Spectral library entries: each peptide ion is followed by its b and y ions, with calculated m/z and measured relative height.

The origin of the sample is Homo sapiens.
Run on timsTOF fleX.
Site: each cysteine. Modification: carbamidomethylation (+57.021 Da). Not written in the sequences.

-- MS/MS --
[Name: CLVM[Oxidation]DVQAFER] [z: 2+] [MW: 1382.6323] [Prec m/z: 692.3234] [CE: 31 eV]
#ProductMz | norm. int. | assignment
274.12 | 0.48 | b2
373.19 | 0.55 | b3
451.23 | 0.60 | y3
520.23 | 0.34 | b4
522.27 | 0.57 | y4
635.25 | 0.32 | b5
650.33 | 0.24 | y5
734.32 | 1.00 | b6
749.39 | 0.55 | y6
862.38 | 0.56 | b7
864.42 | 0.65 | y7
1011.46 | 0.52 | y8
1080.49 | 0.10 | b9
1110.52 | 0.26 | y9